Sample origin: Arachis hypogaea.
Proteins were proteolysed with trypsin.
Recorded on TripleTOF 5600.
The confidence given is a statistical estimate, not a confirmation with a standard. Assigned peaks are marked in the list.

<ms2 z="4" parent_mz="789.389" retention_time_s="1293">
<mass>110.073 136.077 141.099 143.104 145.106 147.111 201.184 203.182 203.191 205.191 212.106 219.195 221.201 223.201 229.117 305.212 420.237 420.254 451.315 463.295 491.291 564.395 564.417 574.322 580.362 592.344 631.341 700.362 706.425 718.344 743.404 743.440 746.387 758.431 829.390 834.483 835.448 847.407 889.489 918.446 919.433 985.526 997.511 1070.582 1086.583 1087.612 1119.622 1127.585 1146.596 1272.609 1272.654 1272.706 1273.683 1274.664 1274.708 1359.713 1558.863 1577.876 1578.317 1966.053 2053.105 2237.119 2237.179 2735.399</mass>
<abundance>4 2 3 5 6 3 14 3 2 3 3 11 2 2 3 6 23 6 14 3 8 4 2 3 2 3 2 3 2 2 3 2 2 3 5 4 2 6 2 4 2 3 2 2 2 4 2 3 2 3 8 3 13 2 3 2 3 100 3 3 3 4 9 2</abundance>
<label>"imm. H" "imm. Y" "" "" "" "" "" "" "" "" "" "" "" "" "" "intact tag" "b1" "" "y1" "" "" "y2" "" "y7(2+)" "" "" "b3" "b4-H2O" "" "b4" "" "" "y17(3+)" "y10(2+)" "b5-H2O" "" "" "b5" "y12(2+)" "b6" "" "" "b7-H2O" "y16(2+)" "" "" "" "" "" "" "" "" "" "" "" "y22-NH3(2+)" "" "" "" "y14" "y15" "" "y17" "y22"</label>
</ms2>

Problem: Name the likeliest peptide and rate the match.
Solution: {"(+304.21)-DPNSEAPSSSTYVPRDEIFGHLK(+304.21)": "confident, 99%"}

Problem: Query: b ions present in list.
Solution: b1, b3, b4, b5 and b6.

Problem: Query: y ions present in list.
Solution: y1, y2, y7, y10, y12, y14, y15, y16, y17 and y22.

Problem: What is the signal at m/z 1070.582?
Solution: At m/z 1070.582: y16(2+), corresponding to the last 16 residues (SSSTYVPRDEIFGHLK), charge 2+.